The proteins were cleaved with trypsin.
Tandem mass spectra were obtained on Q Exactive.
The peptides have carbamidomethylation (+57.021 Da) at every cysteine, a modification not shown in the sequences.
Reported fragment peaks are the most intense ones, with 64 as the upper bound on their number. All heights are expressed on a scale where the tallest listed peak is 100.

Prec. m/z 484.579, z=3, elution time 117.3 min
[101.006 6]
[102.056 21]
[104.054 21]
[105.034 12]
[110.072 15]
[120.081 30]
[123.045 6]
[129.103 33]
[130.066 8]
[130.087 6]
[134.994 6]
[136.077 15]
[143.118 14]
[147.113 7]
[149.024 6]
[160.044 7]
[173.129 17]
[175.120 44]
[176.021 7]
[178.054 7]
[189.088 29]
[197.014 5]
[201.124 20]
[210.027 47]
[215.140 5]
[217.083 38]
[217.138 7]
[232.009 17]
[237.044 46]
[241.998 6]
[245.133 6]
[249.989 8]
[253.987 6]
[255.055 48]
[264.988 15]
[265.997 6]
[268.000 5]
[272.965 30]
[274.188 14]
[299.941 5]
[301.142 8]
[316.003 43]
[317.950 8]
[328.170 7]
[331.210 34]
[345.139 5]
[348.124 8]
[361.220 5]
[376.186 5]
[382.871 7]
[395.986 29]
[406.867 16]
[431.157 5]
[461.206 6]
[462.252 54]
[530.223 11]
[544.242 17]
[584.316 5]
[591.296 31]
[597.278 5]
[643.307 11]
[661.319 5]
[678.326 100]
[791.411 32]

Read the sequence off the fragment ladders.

Given a precursor m/z of 484.579 and a charge of 3+, the neutral mass equals 1450.715 Da.

y-ion series, C-terminus onward, starting at 19.018 (water plus a proton):
y1 175.120: +156.102 = R
y2 274.188: +99.068 = V
y3 331.210: +57.022 = G
y4 462.252: +131.042 = M
y5 591.296: +129.044 = E
y6 678.326: +87.030 = S
y7 791.411: +113.085 = L/I
Gap from the last y ion to MH+: 660.31 = an open gap

b series, read from the N-terminus, starting from a proton (1.007):
b2 217.083: +216.076 = perhaps D + T, or E + S (order unknown)
b3 348.124: +131.041 = M
b4 461.206: +113.082 = L/I
b6 661.319: +200.113 = perhaps L/I + S, or T + V (order unknown)

What the steps support is [216.076 Da]ML[200.113 Da]LSEMGVR; they leave the rest open. L stands for leucine or isoleucine, which have the same mass.

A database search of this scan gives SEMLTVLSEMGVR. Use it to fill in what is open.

- SE: calculated 216.075, observed 216.076
- TV: calculated 200.116, observed 200.113
Whole peptide: calculated 1450.716 Da, measured 1450.715.

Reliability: 99%
Fragment annotation:
- 102.056: Imm-E
- 104.054: Imm-M
- 173.129: int TV-CO
- 175.120: y1+
- 189.088: a2+
- 201.124: int TV
- 215.140: int LT
- 217.083: b2+
- 217.138: int ML-CO
- 245.133: int ML
- 274.188: y2+
- 331.210: y3+
- 348.124: b3+
- 461.206: b4+
- 462.252: y4+
- 544.242: b5-H2O+
- 591.296: y5+
- 661.319: b6+
- 678.326: y6+
- 791.411: y7+